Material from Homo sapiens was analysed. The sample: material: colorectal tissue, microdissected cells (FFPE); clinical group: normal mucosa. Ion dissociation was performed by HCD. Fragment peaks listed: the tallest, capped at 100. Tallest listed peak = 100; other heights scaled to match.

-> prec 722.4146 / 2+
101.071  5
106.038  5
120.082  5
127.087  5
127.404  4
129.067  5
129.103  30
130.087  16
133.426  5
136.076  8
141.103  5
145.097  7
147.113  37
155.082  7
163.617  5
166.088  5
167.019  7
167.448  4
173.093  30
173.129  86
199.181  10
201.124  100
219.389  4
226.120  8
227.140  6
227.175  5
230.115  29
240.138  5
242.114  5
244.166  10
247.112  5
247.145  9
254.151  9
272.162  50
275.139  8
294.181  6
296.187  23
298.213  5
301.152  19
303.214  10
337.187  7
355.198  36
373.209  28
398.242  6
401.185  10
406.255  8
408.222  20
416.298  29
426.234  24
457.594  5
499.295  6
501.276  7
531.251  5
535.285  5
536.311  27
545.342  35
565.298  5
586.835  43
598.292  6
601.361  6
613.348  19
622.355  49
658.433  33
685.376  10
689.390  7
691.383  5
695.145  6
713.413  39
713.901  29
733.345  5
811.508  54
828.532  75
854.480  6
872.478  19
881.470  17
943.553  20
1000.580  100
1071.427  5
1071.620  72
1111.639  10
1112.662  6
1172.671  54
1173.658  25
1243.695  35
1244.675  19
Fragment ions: 147.113 is y(1)+ +K, 303.214 is y(2)+ +R, 416.298 is y(3)+ +L, 545.342 is y(4)+ +E, 658.433 is y(5)+ +I, 828.532 is y(7)+ +GL, 943.553 is y(8)+ +D, 1000.580 is y(9)+ +G, 1071.620 is y(10)+ +A, 536.311 is y(10)++, 1172.671 is y(11)+ +T, 586.835 is y(11)++, 1243.695 is y(12)+ +A, 622.355 is y(12)++, 201.124 is b(2)+ +SL, 272.162 is b(3)+ +A, 373.209 is b(4)+ +T, 129.103 is y(1)-H2O+, 130.087 is y(1)-NH3+, 811.508 is y(7)-NH3+, 406.255 is y(7)-NH3++, 613.348 is y(12)-H2O++, 254.151 is b(3)-H2O+, 355.198 is b(4)-H2O+, 426.234 is b(5)-H2O+, 598.292 is b(7)-H2O+, 881.470 is b(10)-H2O+, 173.129 is a(2)+, 244.166 is a(3)+, 713.413 is precursor-H2O++, 713.901 is precursor-NH3++, 101.071 is internal AG-CO, 129.067 is internal AG, 145.097 is internal AT-CO, 155.082 is internal AT-H2O, 173.093 is internal AT, 199.181 is internal LI-CO, 227.175 is internal LI, 230.115 is internal TAG, 301.152 is internal ATAG
Peptide call: SLATAGDGLIELRK
How sure: confident
Modified residues: none
Chemical formula: C62H110N18O21
Mass error: +3.7 ppm
Protein's organism: Homo sapiens
Order taken from the database: S1-L2, G8-L9